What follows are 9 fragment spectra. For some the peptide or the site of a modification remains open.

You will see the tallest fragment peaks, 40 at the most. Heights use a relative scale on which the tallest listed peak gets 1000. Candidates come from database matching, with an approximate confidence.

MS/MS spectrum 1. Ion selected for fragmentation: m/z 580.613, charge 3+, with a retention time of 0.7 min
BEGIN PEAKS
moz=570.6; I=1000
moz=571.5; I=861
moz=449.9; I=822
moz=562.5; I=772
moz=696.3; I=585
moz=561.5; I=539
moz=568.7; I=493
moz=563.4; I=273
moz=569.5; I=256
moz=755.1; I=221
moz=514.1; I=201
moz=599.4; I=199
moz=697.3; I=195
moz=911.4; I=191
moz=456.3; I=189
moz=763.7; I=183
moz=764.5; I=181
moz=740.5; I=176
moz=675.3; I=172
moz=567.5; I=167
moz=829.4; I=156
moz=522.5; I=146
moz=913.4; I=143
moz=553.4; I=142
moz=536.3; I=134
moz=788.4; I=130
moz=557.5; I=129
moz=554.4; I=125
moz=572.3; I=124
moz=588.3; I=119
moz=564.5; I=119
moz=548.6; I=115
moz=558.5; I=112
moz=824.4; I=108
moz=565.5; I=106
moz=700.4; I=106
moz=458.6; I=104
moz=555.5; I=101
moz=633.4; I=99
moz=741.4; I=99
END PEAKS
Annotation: y(6) = 696.3, y(7) = 824.4, y(8) = 911.4, y(8)^2 = 456.3, b(5) = 599.4, b(6) = 700.4, b(7) = 829.4, b(8)-18^2 = 449.9, y(6)+i = 697.3
Likeliest peptide: LKDLETQ[Deamidated]SQDGTFEK, probability 75%
Measured neutral mass: 1738.817 Da

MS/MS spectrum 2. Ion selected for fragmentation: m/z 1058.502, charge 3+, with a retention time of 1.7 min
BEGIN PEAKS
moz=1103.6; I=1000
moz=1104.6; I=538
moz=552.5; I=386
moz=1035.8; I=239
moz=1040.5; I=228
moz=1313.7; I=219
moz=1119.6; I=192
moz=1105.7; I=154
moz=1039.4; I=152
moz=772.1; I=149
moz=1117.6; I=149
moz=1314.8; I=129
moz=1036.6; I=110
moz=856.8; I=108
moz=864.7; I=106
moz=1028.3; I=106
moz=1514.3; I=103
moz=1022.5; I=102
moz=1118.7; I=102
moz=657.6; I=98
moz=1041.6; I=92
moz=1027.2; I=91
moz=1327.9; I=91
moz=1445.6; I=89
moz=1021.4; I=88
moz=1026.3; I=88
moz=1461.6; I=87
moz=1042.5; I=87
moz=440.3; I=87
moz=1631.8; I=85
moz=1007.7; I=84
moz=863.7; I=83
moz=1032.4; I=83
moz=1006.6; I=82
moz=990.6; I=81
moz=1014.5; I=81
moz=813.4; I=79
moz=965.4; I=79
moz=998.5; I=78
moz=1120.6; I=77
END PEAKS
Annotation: no assignments
Likeliest peptide: unassigned
Measured neutral mass: 3172.484 Da

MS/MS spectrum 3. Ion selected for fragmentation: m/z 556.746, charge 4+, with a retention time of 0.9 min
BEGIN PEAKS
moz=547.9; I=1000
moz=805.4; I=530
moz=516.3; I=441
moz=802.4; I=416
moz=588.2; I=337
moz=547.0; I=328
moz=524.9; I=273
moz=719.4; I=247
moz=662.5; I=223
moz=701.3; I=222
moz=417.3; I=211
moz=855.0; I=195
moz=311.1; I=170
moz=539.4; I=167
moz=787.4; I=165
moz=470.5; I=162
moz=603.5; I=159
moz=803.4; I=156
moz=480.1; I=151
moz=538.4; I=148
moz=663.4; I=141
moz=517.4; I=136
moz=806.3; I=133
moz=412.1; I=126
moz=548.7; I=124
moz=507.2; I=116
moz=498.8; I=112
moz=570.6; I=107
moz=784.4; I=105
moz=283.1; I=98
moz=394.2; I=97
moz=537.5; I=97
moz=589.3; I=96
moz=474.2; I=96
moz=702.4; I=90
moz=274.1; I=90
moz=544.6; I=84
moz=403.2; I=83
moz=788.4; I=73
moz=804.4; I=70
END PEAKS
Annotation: y(3) = 417.3, y(4) = 516.3, y(7) = 787.4, y(7)^2 = 394.2, b(12)^2 = 719.4, b(14)^2 = 805.4, b(15)^2 = 855.0, b(16)^3 = 603.5, y(4)+i = 517.4, y(7)+i = 788.4
Likeliest peptide: MHVHDENN[Deamidated]EC[Carbamidomethyl]GIGDVVEIR, probability 40%; or MHVHDEN[Deamidated]NEC[Carbamidomethyl]GIGDVVEIR, probability 35%
Localization is not certain.
Measured neutral mass: 2222.955 Da

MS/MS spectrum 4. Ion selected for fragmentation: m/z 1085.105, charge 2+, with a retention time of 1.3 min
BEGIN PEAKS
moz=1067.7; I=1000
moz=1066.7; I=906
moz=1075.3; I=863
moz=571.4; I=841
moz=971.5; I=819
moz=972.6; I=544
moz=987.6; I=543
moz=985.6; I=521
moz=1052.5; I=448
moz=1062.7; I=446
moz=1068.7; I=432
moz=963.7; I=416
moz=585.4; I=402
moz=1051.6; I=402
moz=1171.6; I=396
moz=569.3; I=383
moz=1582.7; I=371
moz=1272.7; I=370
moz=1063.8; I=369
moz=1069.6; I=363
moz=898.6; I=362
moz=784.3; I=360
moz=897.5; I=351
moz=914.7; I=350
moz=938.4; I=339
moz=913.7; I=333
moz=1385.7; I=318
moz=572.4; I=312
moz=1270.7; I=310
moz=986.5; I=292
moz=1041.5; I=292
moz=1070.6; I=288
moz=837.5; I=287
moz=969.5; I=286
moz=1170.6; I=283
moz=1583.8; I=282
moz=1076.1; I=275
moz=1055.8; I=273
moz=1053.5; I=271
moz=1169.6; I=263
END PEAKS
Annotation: y(9) = 987.6, y(11) = 1171.6, y(12) = 1272.7, y(13) = 1385.7, y(18)^2 = 914.7, b(8) = 784.3, b(9) = 897.5, b(16) = 1582.7, y(9)-18 = 969.5, b(11)-17 = 1052.5, a(11) = 1041.5, b(11)-17+i = 1053.5, b(16)+i = 1583.8
Likeliest peptide: LLDNAAADLTAISGQKP[Oxidation]LITK, probability 35%
Measured neutral mass: 2168.195 Da

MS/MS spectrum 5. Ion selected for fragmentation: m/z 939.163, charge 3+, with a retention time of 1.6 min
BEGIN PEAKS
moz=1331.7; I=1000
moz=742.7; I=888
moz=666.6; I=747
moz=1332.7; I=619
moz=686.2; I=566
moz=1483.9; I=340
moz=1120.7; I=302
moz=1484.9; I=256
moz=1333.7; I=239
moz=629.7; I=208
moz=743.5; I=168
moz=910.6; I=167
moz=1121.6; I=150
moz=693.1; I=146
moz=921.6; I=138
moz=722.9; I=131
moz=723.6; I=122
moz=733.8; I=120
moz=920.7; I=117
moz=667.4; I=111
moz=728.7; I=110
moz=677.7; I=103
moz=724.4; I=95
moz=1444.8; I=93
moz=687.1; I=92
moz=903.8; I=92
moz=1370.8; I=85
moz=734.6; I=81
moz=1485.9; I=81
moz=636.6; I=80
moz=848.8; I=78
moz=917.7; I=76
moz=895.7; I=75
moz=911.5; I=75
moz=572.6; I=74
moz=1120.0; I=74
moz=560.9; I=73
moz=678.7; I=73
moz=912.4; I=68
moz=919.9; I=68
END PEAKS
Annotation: y(6) = 724.4, y(8) = 910.6, y(10) = 1120.7, y(10)^2 = 560.9, y(12) = 1331.7, y(12)^2 = 666.6, y(13) = 1444.8, y(13)^2 = 722.9, b(12)^2 = 629.7, b(13) = 1370.8, b(13)^2 = 686.2, b(14) = 1483.9, b(14)^2 = 742.7, y(8)+i = 911.5, y(10)+i = 1121.6, y(12)+i = 1332.7, b(14)+i = 1484.9
Likeliest peptide: VQQLIHPGAEALLLPNPISVEMSAMR isolated at M+1, probability 50%; or VQ[Deamidated]QLIHPGAEALLLPNPISVEMSAMR, probability 15%; or VQQ[Deamidated]LIHPGAEALLLPNPISVEMSAMR, probability 10%; or VQQLIHPGAEALLLPN[Deamidated]PISVEMSAMR, probability 10%
Measured neutral mass: 2814.467 Da (M+1 peak)

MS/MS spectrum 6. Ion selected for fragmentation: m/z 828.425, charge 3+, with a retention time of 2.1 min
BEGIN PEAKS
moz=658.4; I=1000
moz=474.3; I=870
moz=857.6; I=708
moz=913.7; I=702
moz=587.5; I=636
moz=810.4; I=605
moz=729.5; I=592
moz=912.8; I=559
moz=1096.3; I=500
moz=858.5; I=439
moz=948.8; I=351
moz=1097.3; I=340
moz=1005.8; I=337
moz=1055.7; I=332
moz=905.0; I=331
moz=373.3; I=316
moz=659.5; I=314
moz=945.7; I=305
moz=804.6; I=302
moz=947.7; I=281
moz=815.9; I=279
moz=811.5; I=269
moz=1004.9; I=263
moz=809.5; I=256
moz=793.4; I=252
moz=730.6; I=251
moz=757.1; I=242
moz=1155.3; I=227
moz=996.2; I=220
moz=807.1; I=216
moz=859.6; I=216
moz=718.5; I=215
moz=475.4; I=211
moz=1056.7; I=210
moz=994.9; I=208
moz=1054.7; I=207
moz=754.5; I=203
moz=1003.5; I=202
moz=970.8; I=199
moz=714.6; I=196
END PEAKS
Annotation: y(3) = 373.3, y(4) = 474.3, y(5) = 587.5, y(6) = 658.4, y(7) = 729.5, y(8) = 857.6, y(9) = 970.8, b(8) = 793.4, b(17)^2 = 913.7, b(18)^2 = 948.8, b(19)^2 = 1005.8, b(22)^2 = 1155.3, b(7)-18 = 718.5, y(4)+i = 475.4, y(6)+i = 659.5, y(7)+i = 730.6, y(8)+i = 858.5
Likeliest peptide: LTYTGSLGEVM[Oxidation]Q[Deamidated]ESIQAALTVVR, probability 35%
Measured neutral mass: 2482.253 Da

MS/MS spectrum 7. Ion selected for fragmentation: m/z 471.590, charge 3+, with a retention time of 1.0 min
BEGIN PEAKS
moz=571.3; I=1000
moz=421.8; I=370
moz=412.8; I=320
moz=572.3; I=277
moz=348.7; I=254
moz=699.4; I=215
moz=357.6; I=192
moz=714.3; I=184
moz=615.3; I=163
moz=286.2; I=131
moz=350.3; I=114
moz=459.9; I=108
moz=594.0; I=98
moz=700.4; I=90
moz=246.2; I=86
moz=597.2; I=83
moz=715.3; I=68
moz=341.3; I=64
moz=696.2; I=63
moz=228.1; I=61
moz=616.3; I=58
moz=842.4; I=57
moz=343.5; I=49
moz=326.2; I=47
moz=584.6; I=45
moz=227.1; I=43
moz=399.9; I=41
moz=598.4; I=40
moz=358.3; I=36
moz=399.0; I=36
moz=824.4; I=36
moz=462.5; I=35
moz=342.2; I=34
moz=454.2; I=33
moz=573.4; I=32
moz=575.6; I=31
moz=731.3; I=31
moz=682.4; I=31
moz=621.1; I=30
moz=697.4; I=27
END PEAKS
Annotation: y(2) = 246.2, y(5) = 571.3, y(5)^2 = 286.2, y(6) = 699.4, y(6)^2 = 350.3, y(7)^2 = 399.9, y(11)^2 = 594.0, b(2) = 227.1, b(6) = 615.3, b(7) = 714.3, b(7)^2 = 357.6, b(8) = 842.4, b(8)^2 = 421.8, y(6)-17 = 682.4, b(6)-18 = 597.2, b(7)-18^2 = 348.7, b(8)-18 = 824.4, b(8)-18^2 = 412.8, y(5)+i = 572.3, b(6)-18+i = 598.4, b(6)+i = 616.3, y(6)+i = 700.4, b(7)+i = 715.3
Likeliest peptide: ILDN[Deamidated]GTVQPLDVK, probability 95%
Modified residues: deamidation on N4
Monoisotopic mass: 1411.7559 Da
Measured neutral mass: 1411.748 Da

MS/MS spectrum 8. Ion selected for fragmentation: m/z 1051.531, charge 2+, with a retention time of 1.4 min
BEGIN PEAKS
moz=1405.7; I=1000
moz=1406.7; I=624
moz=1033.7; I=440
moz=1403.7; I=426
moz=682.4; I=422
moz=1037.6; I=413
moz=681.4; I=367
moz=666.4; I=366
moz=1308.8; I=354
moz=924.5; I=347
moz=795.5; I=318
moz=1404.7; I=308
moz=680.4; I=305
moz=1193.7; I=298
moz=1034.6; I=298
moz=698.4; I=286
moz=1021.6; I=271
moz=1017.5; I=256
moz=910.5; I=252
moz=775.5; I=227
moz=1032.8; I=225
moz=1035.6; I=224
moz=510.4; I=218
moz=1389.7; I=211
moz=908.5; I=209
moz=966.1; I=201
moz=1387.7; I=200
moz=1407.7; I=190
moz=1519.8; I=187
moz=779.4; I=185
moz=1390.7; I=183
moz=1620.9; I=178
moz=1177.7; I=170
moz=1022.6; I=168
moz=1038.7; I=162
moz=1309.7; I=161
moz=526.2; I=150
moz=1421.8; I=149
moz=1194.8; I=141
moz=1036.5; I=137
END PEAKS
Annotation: no assignments
Likeliest peptide: no reliable match
Measured neutral mass: 2101.047 Da

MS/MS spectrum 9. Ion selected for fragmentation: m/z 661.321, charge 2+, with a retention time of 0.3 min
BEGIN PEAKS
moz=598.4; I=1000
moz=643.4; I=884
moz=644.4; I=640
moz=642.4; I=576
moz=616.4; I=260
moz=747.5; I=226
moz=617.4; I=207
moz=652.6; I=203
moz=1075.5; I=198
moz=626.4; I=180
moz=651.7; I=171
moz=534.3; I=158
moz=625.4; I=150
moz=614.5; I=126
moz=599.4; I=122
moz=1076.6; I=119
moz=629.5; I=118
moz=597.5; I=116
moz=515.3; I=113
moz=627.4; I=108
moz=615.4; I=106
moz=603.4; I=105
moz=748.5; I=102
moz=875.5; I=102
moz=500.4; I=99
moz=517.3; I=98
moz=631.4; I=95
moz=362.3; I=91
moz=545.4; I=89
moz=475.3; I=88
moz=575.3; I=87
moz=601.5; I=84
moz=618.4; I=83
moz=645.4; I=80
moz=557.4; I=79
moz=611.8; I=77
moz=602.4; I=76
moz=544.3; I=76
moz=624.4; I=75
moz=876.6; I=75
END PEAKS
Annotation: y(3) = 362.3, y(4) = 475.3, y(5) = 603.4, y(7) = 747.5, y(8) = 875.5, y(10) = 1075.5, y(11)^2 = 611.8, b(5) = 575.3, b(5)-18 = 557.4, b(6)-18 = 614.5, p-18^2 = 652.6, y(7)+i = 748.5, y(10)+i = 1076.6
Likeliest peptide: VM[Oxidation]Q[Deamidated]AQGSQLTNK, probability 55%; or VM[Oxidation]QAQ[Deamidated]GSQLTNK, probability 40%
Localization is not certain.
Measured neutral mass: 1320.627 Da

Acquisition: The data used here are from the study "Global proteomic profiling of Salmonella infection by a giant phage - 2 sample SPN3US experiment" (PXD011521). Proteolysis was carried out with trypsin. The instrument in this experiment was LTQ Orbitrap Velos. The fragment scans are low resolution (about ±0.5 m/z).